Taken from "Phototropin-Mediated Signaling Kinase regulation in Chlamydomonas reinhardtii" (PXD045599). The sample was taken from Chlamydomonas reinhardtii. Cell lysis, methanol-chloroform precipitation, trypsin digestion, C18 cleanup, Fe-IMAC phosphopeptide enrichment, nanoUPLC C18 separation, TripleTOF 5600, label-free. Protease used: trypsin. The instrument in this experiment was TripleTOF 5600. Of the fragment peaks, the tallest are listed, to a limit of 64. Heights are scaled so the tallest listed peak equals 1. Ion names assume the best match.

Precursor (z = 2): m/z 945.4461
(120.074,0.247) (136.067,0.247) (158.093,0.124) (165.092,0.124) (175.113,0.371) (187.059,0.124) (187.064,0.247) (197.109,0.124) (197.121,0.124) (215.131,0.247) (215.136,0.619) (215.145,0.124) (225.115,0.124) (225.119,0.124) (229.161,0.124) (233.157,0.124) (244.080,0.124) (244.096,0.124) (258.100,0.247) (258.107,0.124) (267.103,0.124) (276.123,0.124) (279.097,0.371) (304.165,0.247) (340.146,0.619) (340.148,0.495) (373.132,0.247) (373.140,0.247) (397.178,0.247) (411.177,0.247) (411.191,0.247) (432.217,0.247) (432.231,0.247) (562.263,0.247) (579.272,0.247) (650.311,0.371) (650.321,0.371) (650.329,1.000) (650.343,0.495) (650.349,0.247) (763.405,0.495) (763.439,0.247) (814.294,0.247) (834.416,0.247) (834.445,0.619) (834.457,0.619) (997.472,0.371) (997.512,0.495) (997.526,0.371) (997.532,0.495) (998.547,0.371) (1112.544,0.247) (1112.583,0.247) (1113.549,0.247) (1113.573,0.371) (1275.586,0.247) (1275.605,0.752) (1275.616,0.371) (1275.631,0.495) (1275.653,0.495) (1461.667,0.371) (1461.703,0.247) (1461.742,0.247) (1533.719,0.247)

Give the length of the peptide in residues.
Its length is 16 residues.

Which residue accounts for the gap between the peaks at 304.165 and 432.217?
The residue matching the gap of 128.052 is glutamine (Q), residue mass 128.059.

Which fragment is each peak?
304.165 y2, 432.217 y3, 650.329 y5, 763.405 y6, 834.445 y7, 997.512 y8, 1112.544 y9, 1275.605 y10, 1461.667 y12, 158.093 y1-NH3, 562.263 y4-NH3, 225.119 b2-H2O, 340.148 b3-H2O, 411.191 b4-H2O, 215.136 a2, 258.107 internal AGE, 1113.549 y9 13C

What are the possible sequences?
EIDAGEYDYAIAFQER
Reliability: 99%

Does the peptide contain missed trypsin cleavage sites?
It has none.